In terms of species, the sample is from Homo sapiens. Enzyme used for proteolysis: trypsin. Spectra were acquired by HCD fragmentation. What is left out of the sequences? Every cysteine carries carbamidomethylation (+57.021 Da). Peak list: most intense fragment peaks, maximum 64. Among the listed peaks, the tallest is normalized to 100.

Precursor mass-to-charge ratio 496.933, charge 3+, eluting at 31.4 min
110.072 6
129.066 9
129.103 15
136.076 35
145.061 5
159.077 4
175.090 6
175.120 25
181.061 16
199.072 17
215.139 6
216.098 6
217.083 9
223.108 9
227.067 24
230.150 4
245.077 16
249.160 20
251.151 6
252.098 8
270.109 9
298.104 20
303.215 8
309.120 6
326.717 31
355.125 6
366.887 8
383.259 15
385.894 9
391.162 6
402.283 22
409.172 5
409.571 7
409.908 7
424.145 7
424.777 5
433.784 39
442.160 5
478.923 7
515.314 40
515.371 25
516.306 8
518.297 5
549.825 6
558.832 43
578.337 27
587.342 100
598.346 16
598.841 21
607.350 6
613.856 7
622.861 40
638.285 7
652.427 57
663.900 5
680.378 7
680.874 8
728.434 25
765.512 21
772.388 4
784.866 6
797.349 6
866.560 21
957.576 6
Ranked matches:
#1 EDAGSYTLHIVKR - 0.99
Calculated monoisotopic mass: 1487.7732 Da; Intensity explained: 71%; Cleavages seen: 12 of 12; Source protein: Pregnancy-specific beta-1-glycoprotein 3 (PSG3, Q16557); Location: 115-127; Precursor neutral mass: 1487.777 Da; Order not fixed by the main ion series: none
Ion assignments: {"y1 +R": 175.12, "y2 +K": 303.22, "y3 +V": 402.28, "y4 +I": 515.37, "y5 +H": 652.43, "y5++": 326.72, "y6 +L": 765.51, "y6++": 383.26, "y7 +T": 866.56, "y7++": 433.78, "y8++ +Y": 515.31, "y9++ +S": 558.83, "y10++ +G": 587.34, "y11++ +A": 622.86, "y12++ +D": 680.38, "b2 +ED": 245.08, "y7-H2O++": 424.78, "y9-H2O++": 549.83, "y10-H2O++": 578.34, "y11-H2O++": 613.86, "b2-H2O": 227.07, "b3-H2O": 298.10, "b4-H2O": 355.13, "b5-H2O": 442.16, "a2": 217.08, "AG internal": 129.07, "GS internal": 145.06, "TL internal": 215.14, "AGS internal": 216.10, "LH internal": 251.15, "GSYT internal": 409.17, "H immonium": 110.07, "Y immonium": 136.08, "y12++ 13C": 680.87}